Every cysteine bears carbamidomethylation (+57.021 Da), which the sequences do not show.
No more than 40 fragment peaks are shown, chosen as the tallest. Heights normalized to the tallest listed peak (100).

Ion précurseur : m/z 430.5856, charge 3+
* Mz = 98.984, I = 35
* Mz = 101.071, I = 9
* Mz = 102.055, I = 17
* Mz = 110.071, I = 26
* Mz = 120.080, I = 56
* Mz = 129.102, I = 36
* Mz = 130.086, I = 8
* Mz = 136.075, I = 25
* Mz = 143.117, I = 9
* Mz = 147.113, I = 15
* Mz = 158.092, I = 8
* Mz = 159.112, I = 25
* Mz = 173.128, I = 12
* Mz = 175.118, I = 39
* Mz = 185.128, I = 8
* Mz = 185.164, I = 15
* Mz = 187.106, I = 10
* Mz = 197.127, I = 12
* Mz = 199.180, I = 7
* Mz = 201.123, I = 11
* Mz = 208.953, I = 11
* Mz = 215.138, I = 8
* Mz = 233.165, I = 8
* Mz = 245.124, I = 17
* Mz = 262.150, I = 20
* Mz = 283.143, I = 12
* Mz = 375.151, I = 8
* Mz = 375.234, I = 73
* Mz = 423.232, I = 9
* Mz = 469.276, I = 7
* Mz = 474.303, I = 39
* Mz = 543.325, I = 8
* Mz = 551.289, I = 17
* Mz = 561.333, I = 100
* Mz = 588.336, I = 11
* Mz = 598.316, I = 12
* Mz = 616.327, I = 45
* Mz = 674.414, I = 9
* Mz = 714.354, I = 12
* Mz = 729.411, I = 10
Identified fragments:
- y1, 175.12
- y2, 262.15
- y3, 375.23
- y4, 474.30
- y5, 561.33
- y6, 674.41
- b6, 616.33
- b7, 729.41
- y1-NH3, 158.09
- y2-NH3, 245.12
- y5-H2O, 543.33
- b5-H2O, 469.28
- b6-H2O, 598.32
- a6, 588.34
- int SV-CO, 159.11
- int LS-CO, 173.13
- int SV, 187.11
- int LS, 201.12
- int SASE, 375.15
- imm E, 102.06
Call: KLSASEISVISR, firm
Mods: none
Formula: C55H100N16O19
Share of listed intensity explained: 59%
Backbone bonds with an ion: 6 of 11
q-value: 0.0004
Order not fixed by the main ion series: K1-E6

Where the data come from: Experimental condition: organism: bacterioplankton community (unclassified bacteria); material: seawater, 0.2-3 µm filter fraction (free-living bacteria); setting: coastal North Sea, 1 m depth, spring phytoplankton bloom; time: sampling day 7; time of day: 9 pm (late); fraction: gel slice 19. The peptides result from digestion with trypsin. The instrument was Q Exactive, and the fragmentation method was HCD.